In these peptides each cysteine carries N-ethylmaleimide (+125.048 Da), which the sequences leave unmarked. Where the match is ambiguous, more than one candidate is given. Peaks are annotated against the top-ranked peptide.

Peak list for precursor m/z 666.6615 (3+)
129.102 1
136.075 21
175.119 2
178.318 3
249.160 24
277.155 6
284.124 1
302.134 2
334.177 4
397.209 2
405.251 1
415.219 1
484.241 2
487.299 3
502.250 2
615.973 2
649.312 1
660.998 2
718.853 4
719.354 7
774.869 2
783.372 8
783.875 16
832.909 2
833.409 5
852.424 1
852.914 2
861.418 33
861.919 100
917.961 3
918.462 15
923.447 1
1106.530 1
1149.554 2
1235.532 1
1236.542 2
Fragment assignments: 136.075: Y immonium; 175.119: y(1); 249.160: a(2); 277.155: b(2); 334.177: b(3); 487.299: y(4); 718.853: y(12)^2+; 719.354: y(12)^2+ M+1; 783.372: y(13)^2+; 832.909: y(14)^2+; 852.424: y(7); 861.418: y(15)^2+; 917.961: y(16)^2+; 1149.554: y(10)
Peptide call: YLGVEMRPAESYDQLAR
Probability correct: 0.99
Other candidates: none close
Theoretical neutral mass: 1996.9677 Da
Bonds covered: 9 of 16
Neutral mass: 1996.963 Da
Specificity: one end was not made by the enzyme
Order not fixed by the main ion series: M6-R7, P8-E10, S11-D13, Q14-A16

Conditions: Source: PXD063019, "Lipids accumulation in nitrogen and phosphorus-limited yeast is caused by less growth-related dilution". The study's record names Yarrowia lipolytica and Rhodotorula toruloides. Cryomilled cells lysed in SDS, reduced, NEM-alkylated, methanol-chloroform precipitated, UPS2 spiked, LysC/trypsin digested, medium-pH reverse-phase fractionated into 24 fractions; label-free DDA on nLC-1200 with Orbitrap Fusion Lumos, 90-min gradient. Conditions of this sample: strain: IFO0880; material: cells; method: label-free data-dependent acquisition, Orbitrap Fusion Lumos. Proteolytic enzyme: trypsin. How were the ions fragmented? By HCD.